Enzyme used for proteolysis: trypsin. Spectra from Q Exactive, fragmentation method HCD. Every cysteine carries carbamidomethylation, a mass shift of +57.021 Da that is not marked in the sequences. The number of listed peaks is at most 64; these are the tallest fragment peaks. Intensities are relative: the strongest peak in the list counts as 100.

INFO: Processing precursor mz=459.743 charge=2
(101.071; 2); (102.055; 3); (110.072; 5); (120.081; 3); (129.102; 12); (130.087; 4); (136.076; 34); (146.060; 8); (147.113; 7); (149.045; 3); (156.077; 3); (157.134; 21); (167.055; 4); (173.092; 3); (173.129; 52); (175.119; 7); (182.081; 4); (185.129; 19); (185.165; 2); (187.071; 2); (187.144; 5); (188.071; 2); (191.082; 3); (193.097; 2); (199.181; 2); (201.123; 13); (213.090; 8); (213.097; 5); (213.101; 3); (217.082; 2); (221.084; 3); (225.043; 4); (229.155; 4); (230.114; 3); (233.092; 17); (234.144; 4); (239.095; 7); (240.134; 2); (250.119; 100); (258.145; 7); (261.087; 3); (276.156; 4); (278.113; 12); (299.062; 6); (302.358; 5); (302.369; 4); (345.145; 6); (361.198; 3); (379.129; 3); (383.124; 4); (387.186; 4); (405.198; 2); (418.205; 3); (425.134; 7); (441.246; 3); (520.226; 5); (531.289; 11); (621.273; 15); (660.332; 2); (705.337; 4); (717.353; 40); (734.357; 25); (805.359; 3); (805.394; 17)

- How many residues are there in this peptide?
  Length: 8 residues.

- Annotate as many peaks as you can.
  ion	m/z
y1+	147.113
y2+	276.156
y3+	405.198
y4+	520.226
y5+	621.273
y6+	734.357
y7+	805.394
b2+	185.129
y1-H2O+	129.102
y1-NH3+	130.087
y2-H2O+	258.145
y3-H2O+	387.186
a2+	157.134
immonium E	102.055

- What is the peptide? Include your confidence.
  IAITDEEK
Probability correct: 99%

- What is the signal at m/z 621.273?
  The ion at m/z 621.273 is y5+, corresponding to the last 5 residues (TDEEK), charge 1+.

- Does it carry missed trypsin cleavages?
  No.

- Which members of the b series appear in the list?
  b2.